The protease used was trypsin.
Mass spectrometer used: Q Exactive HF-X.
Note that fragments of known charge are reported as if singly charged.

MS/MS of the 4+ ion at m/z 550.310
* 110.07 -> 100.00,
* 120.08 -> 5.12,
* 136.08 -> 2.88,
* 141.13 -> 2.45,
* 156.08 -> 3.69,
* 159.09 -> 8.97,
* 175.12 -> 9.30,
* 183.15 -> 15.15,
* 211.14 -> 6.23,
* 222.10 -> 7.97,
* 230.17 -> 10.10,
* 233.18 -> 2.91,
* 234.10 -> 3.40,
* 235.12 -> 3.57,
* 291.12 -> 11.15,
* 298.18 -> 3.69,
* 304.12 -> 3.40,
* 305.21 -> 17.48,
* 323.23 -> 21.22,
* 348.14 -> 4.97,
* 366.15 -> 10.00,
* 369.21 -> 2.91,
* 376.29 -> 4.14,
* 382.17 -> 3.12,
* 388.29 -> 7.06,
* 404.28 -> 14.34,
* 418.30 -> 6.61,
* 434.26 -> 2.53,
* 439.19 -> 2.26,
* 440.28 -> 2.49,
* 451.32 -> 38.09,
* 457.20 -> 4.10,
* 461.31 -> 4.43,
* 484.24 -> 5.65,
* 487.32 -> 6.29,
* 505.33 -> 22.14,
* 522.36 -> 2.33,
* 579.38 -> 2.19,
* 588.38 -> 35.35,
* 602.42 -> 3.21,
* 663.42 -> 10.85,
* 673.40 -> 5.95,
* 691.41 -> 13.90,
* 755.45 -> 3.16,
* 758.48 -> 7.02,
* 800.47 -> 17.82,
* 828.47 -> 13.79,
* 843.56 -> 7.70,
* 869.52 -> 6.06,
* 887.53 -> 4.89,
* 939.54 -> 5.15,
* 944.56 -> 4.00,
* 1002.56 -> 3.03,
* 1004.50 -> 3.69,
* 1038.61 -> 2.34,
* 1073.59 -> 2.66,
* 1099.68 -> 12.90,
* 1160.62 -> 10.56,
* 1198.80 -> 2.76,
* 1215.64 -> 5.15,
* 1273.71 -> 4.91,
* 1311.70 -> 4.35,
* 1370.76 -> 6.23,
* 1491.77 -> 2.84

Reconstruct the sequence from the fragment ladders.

With m/z 550.310 and charge 4+, the precursor has a neutral mass of 2197.211 Da.

y ladder from the C-terminus, baseline water + proton = 19.018:
y1 451.32: +432.30 = K(+304.21)
y2 588.38: +137.06 = H
y4 758.48: +170.10 = a mass that would fit A + V, or G + L/I
y5 887.53: +129.05 = E
y6 1002.56: +115.03 = D
y7 1073.59: +71.03 = A
y8 1160.62: +87.03 = S
y9 1273.71: +113.09 = L/I
y10 1370.76: +97.05 = P
Difference between MH+ and the last y ion: 827.46 = a gap, not read here

From the N-terminus, the b series, with one proton (1.007) as its origin:
b1 404.28: +403.27 = V with the terminal +304.21
b2 505.33: +101.05 = T
b3 691.41: +186.08 = W
b4 828.47: +137.06 = H
b6 1038.61: +210.14 = a mass that would fit L/I + P
b 1311.70: +273.09 = a gap, not read here

Together the steps give (+304.21)-VTWHPLSADE<170.10>HK(+304.21), with each open stretch written as its mass. L stands for leucine or isoleucine, which have the same mass.

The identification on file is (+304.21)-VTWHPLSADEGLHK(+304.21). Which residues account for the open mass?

170.10 Da is GL, whose residues add up to 170.106.
Calculated mass 2197.214 Da; observed 2197.211 Da.

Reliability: very high
Explained peaks:
110.07	H immonium
159.09	W immonium
183.15	internal-PL-CO
211.14	internal-PL
235.12	internal-HP
298.18	internal-PLS
305.21	cleaved tag
369.21	internal-PLSA
376.29	a1
404.28	b1
451.32	y1
484.24	internal-PLSAD
487.32	b2-H2O
505.33	b2
588.38	y2
663.42	a3
673.40	b3-H2O
691.41	b3
758.48	y4
800.47	a4
828.47	b4
869.52	y5-H2O
887.53	y5
1002.56	y6
1038.61	b6
1073.59	y7
1160.62	y8
1273.71	y9
1311.70	b9
1370.76	y10